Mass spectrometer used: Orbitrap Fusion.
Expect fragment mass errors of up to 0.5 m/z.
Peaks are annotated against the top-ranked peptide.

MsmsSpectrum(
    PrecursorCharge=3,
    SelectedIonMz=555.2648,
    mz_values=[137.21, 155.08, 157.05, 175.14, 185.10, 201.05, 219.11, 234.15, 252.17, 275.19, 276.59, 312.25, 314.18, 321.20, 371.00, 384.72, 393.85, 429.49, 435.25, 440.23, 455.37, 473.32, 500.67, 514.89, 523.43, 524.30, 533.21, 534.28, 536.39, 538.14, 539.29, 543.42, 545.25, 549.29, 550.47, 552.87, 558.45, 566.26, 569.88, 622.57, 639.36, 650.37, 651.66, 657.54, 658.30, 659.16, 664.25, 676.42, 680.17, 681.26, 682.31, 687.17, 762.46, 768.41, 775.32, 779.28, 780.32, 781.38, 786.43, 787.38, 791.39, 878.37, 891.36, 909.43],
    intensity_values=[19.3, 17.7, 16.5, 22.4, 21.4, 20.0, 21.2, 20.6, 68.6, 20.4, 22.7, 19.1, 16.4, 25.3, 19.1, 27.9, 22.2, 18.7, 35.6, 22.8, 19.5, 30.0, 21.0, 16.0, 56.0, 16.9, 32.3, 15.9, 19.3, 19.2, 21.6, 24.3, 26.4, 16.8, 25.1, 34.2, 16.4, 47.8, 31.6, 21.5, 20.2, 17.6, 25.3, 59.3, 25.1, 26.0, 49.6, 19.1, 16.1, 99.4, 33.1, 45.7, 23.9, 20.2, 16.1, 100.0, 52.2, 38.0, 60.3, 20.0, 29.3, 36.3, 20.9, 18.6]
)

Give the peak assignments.
779.28	y6+
681.26	y6-H3PO4+
252.17	y2+
786.43	b7+
780.32	y6+ 13C
664.25	y5+
566.26	b10++ or y5-H3PO4+
878.37	y7+
435.25	y4-H3PO4+
682.31	y6-H3PO4+ 13C
533.21	y4+
473.32	b4+
384.72	b7-H2O++
321.20	y3-H3PO4+
393.85	b7++
500.67	b9++
234.15	y2-H2O+
639.36	b6-H2O+
768.41	b7-H2O+
787.38	b7+ 13C
455.37	y8-H3PO4++ or b4-H2O+
137.21	b2++
909.43	y8-H3PO4+
155.08	y1+
549.29	precursor-H2O+++

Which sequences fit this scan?
K[Label:13C(6)15N(2)]K[Label:13C(6)15N(2)]AEPSEVDMNS[Phospho]PK[Label:13C(6)15N(2)] - very strong

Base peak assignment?
Assignment for m/z 779.28: y6+, i.e. the last 6 residues (DMNSPK), charge 1+.

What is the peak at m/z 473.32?
The ion b4+ gives the peak at m/z 473.32; it corresponds to the first 4 residues (KKAE), charge 1+.